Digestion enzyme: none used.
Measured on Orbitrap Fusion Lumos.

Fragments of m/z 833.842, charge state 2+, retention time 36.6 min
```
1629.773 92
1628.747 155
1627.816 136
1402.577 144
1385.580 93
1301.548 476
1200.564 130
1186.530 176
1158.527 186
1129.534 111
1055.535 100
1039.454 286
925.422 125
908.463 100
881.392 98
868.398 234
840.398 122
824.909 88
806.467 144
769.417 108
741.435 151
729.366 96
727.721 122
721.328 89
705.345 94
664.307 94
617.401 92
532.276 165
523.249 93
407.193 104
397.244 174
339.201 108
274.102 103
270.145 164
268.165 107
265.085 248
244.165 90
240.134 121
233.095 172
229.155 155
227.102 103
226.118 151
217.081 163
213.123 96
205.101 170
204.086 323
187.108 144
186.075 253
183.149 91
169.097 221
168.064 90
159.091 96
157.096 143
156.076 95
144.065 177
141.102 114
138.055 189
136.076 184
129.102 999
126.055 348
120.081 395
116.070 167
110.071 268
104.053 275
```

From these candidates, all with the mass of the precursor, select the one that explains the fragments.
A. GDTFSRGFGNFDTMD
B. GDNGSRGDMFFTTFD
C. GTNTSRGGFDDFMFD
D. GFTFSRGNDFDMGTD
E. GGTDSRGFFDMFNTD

Answer: A

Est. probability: 0.99
Interpreted peaks: 1301.548 -> b12 | 120.081 -> imm(F) | 1039.454 -> b10 | 104.053 -> imm(M) | 265.085 -> y2 | 868.398 -> b8 | 1158.527 -> a11 | 1186.530 -> b11 | 1402.577 -> b13 | 925.422 -> b9 | 840.398 -> a8 | 274.102 -> b3 | 664.307 -> b6 | 1385.580 -> b13-NH3 | 721.328 -> b7